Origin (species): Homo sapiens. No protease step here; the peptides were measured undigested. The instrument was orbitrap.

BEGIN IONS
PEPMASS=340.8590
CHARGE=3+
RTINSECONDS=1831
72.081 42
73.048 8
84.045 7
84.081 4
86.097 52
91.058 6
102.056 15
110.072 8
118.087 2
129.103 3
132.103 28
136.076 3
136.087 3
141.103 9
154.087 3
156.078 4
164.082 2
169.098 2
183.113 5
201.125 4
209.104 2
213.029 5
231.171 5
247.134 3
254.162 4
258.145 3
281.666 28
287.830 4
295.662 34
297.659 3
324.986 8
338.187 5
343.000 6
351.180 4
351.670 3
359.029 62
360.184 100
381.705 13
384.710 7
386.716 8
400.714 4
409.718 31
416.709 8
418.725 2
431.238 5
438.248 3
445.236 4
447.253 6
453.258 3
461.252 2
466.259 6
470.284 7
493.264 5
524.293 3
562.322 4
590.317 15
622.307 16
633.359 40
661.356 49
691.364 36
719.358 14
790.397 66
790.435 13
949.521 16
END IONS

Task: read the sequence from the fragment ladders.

Precursor m/z 340.8590 at 3+ works out to 1019.555 Da neutral mass.

The y ladder begins at 19.018 (water plus a proton) and is read from the C-terminus:
y1 132.103: +113.085 = L/I
y2 231.171: +99.068 = V
y 949.521: +718.350 = a gap of unknown composition
Mass difference, last y ion to MH+: 71.04 = A

b ions, from the N-terminus, starting at a proton (1.007):
b2 169.098: +168.091 = maybe A + P; order not shown
b4 453.258: +284.160 = maybe Q + R; order not shown
b5 524.293: +71.035 = A
b6 661.356: +137.063 = H
b7 790.397: +129.041 = E
The gap from the last b ion to the whole peptide (MH+, less water) is 212.15, which corresponds to maybe L/I + V; order not shown

Given the precursor mass, the b ion at 169.098 and the y ion at 949.521 break bonds that are 97.05 apart: P

Putting the steps together: AP(284.160 Da)AHEVL. This is not a full sequence. Any L could be I.

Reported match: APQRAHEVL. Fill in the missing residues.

QR weighs 284.160, for the gap of 284.160.
Peptide mass: 1019.551 Da (calculated).

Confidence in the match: firm, 99%
Fragment annotation: Imm-V (72.081), Imm-E-H2O (84.045), Imm-L/I (86.097), Imm-E (102.056), Imm-H (110.072), y1 (132.103), a2 (141.103), b2 (169.098), y2 (231.171), b8++ (445.236), b4 (453.258), y8-H2O++ (466.259), QRAH internal (493.264), b5 (524.293), PQRAH internal (590.317), a6 (633.359), b6 (661.356), PQRAHE internal (719.358), b7 (790.397), y8 (949.521)